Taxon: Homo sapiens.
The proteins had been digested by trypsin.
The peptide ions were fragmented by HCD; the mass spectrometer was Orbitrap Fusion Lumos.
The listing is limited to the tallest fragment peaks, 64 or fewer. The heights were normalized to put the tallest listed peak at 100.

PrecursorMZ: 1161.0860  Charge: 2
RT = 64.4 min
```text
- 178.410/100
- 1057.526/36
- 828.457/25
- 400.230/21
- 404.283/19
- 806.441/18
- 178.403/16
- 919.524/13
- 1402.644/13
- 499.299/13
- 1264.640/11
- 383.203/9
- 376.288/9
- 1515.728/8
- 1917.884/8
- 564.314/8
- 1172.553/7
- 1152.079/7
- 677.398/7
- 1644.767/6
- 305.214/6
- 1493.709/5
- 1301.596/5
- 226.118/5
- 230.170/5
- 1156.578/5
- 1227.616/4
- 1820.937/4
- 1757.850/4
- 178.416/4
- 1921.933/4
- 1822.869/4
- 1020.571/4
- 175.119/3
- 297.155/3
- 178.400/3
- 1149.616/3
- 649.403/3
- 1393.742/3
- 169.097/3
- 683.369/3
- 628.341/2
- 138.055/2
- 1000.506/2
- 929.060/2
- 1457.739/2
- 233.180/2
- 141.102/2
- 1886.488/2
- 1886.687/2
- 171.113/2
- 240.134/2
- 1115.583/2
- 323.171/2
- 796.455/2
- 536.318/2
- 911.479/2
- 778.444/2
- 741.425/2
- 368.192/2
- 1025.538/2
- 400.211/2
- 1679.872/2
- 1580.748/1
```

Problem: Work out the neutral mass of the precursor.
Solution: Result 2320.157 Da; calc: (m/z − 1.00728) × 2.

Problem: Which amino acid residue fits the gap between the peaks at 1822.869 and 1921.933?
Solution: A residue mass of 99.068, that of valine (V), matches the observed gap of 99.064.

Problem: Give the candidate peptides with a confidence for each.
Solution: [TMTpro]-VC[Carbamidomethyl]LEITEDGGDSIEVPGAR
Assignment confidence: very strong
Lower-ranked matches: -

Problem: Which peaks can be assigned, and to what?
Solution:
- y1+, 175.119
- internal PGA, 226.118
- tag ion, 305.214
- a1+, 376.288
- y4-NH3+, 383.203
- y4+, 400.230
- b1+, 404.283
- y5+, 499.299
- a2+, 536.318
- b2+, 564.314
- y6+, 628.341
- a3+, 649.403
- b3+, 677.398
- y7+, 741.425
- a4+, 778.444
- b4+, 806.441
- y8+, 828.457
- b5+, 919.524
- y10+, 1000.506
- b6+, 1020.571
- y11+, 1057.526
- b7+, 1149.616
- precursor-H2O++, 1152.079
- y12+, 1172.553
- b8+, 1264.640
- y13+, 1301.596
- y14+, 1402.644
- b11+, 1493.709
- y15+, 1515.728
- b12+, 1580.748
- y16+, 1644.767
- y17+, 1757.850
- b14+, 1822.869
- y18+, 1917.884
- b15+, 1921.933

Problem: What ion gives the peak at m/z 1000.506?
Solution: It is y10+ at m/z 1000.506: the last 10 residues (GDSIEVPGAR), charge 1+.

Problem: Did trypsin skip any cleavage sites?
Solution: None were missed.

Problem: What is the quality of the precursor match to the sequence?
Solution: The mass error is +1.4 ppm, as the calculated m/z is 1161.0843.

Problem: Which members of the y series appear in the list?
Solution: y1, y4, y5, y6, y7, y8, y10, y11, y12, y13, y14, y15, y16, y17 and y18.